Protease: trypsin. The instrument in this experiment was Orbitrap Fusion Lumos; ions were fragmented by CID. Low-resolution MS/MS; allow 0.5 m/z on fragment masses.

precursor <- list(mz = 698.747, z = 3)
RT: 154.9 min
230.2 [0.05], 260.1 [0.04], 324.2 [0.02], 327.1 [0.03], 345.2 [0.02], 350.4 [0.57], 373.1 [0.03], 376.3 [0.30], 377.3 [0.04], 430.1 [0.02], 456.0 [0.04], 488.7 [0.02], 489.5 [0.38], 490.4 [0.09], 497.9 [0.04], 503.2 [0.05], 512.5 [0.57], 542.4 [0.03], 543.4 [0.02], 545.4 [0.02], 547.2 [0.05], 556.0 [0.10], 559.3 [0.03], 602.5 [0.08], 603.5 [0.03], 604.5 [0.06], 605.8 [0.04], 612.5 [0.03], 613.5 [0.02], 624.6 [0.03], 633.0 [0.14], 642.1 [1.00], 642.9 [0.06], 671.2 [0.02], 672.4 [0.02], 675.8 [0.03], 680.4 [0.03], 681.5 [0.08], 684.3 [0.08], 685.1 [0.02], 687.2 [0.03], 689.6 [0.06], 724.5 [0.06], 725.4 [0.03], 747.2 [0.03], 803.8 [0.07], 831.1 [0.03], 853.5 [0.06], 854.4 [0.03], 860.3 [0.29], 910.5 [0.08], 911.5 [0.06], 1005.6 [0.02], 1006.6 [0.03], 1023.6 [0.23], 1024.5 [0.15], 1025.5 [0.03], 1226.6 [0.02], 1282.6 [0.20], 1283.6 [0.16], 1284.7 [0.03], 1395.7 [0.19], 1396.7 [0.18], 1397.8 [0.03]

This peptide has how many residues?
It contains 15 residues.

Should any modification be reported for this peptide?
Yes, it is modified: a TMT 6/10/11-plex tag on the N-terminus and a TMT 6/10/11-plex tag on K15.

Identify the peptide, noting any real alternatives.
(tmt)-SFFIEGISDGIPLLK(tmt) - confident, 99%

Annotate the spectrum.
350.4 → y4^2+
376.3 → y1
377.3 → y1 iso1
489.5 → y2
490.4 → y2 iso1
512.5 → b7^2+
556.0 → b8^2+
602.5 → y3
603.5 → y3 iso1
633.0 → b10-H2O^2+
642.1 → b10^2+
681.5 → y4-H2O
724.5 → b4
725.4 → b4 iso1
853.5 → b5
854.4 → b5 iso1
860.3 → b14^2+
910.5 → b6
911.5 → b6 iso1
1005.6 → b7-H2O
1023.6 → b7
1024.5 → b7 iso1
1282.6 → b10
1283.6 → b10 iso1
1395.7 → b11
1396.7 → b11 iso1

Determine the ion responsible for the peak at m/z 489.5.
m/z 489.5 represents y2, namely the last 2 residues (LK), charge 1+.

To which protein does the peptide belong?
Neurobeachin-like protein 1 (NBEAL1, Q6ZS30), residues 2313 to 2327.

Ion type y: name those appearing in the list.
y1, y2, y3 and y4.

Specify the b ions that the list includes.
b4, b5, b6, b7, b8, b10, b11 and b14.